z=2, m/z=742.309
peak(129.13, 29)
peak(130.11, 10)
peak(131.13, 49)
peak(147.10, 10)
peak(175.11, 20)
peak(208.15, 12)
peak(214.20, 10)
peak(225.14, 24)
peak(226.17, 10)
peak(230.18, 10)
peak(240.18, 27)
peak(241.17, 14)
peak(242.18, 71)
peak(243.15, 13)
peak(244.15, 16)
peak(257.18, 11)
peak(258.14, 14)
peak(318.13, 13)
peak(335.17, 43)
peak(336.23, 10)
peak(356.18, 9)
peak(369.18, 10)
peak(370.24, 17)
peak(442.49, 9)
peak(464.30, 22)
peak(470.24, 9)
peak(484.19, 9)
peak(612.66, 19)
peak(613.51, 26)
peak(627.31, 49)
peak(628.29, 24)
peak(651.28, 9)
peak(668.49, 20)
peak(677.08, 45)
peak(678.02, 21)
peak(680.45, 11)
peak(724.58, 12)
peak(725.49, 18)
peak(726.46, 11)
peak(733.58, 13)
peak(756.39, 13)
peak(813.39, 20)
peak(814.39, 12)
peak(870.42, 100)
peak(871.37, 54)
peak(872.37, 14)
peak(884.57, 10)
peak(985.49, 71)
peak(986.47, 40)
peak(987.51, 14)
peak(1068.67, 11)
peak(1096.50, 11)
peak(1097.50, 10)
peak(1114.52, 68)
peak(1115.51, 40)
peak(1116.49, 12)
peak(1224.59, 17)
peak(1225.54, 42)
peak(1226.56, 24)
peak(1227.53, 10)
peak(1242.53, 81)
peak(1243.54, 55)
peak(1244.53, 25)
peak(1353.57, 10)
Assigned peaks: 175.11 = y(1), 335.17 = y(2), 464.30 = y(3), 627.31 = y(4), 756.39 = y(5), 813.39 = y(6), 870.42 = y(7), 985.49 = y(8), 1114.52 = y(9), 1242.53 = y(10), 242.18 = b(2), 370.24 = b(3), 318.13 = y(2)-NH3, 1096.50 = y(9)-H2O, 1225.54 = y(10)-NH3, 1353.57 = y(11)-NH3, 225.14 = b(2)-NH3, 214.20 = a(2), 733.58 = prec-H2O++, 628.29 = y(4) isotope, 814.39 = y(6) isotope, 871.37 = y(7) isotope, 986.47 = y(8) isotope, 1115.51 = y(9) isotope, 1226.56 = y(10)-NH3 isotope, 1243.54 = y(10) isotope
Best match: IQQEDGGEYEC(+57.02)R
Confidence: firm, 99%
PTMs: carbamidomethylation on C11 | Theoretical neutral mass: 1482.6045 Da | Explained intensity: 61% | Backbone bonds with an ion: 10 of 11 | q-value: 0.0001 | Measured neutral mass: 1482.603 Da | Stretches of unproven order: I1-Q2

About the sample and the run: Sample species: Exaiptasia diaphana. Recorded for this sample: material: host tissue fraction (symbionts removed). Protease used: trypsin. Instrument: Orbitrap Fusion Lumos; fragmentation: HCD. Expect fragment mass errors of up to 0.5 m/z.